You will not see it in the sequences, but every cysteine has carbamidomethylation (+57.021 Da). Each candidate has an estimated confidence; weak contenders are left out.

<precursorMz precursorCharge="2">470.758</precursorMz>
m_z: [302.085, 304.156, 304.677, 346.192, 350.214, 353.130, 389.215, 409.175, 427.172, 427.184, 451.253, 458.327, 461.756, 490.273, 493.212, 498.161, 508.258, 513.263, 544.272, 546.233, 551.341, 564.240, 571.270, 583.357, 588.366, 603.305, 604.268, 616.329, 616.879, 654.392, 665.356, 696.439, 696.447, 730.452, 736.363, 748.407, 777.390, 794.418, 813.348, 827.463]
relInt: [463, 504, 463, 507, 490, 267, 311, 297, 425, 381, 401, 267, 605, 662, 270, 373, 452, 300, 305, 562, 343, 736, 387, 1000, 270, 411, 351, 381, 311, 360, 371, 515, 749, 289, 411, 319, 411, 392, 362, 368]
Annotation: b4-H2O at 427.184; prec-H2O++ at 461.756; b5-H2O at 564.240; y5 at 583.357; y6 at 696.439; b7 at 794.418
Possible identities:
- EDLSHLVK, 90%
Chemical formula: C41H69N11O14 | Monoisotopic mass: 939.5025 Da | Intensity explained: 21% | Backbone bonds with an ion: 3 of 7 | Source protein: DUF47 family protein (NEF87_002758, A0ABY6HSZ2) | Residues: 68-75 | Species: Candidatus Lokiarchaeum

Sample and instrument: The sample was sourced from Candidatus Lokiarchaeum ossiferum. Experimental condition: material: formaldehyde-crosslinked cell lysate; treatment: anti-Lokiactin antibody pull-down; extract: immunoprecipitation, on-bead digest. The digestion used trypsin. The mass spectrometer was timsTOF HT.